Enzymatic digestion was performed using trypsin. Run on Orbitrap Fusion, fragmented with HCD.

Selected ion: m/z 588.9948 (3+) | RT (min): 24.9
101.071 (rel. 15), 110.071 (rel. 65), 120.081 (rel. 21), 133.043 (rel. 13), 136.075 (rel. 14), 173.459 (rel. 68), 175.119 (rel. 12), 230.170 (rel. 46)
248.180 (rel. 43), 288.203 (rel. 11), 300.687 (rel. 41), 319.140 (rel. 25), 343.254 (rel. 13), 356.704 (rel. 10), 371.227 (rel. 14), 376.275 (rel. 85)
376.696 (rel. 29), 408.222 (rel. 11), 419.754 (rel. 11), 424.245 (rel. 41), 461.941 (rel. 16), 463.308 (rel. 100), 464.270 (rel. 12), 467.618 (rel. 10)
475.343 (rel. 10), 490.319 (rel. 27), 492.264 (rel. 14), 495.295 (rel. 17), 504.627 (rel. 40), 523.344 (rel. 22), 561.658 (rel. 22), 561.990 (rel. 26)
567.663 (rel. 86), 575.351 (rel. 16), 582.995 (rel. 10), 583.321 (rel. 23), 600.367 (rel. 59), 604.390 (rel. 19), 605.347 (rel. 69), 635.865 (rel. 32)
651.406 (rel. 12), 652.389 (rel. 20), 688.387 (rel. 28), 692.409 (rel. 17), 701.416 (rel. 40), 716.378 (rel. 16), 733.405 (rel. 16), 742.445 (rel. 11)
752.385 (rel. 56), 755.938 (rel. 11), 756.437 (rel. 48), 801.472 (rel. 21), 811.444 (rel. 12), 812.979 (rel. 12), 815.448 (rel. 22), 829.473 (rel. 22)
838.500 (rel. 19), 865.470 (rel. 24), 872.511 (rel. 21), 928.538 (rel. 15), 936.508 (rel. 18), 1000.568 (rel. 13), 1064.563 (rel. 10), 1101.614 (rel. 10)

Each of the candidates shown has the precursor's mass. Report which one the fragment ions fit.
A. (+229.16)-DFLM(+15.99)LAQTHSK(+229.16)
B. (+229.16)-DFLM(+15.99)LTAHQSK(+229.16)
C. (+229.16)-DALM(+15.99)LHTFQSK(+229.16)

The answer is A. Ion matches (b and y): 12 for A, 6 for B and 2 for C.

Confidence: 99%
Matched peaks: y1 (376.275), y2 (463.308), y3 (600.367), y3²⁺ (300.687), y4 (701.416), y5 (829.473), b2 (492.264), b3 (605.347), b4 (752.385), b5 (865.470), b6 (936.508), b7 (1064.563), b4-CH4SO (688.387), b5-CH4SO (801.472), b6-CH4SO (872.511), b7-CH4SO (1000.568), b8-CH4SO (1101.614), a2 (464.270), p-CH4SO³⁺ (567.663), p-H2O³⁺ (582.995), p-NH3³⁺ (583.321), imm(Q) (101.071), imm(H) (110.071), imm(F) (120.081), cleaved tag (230.170)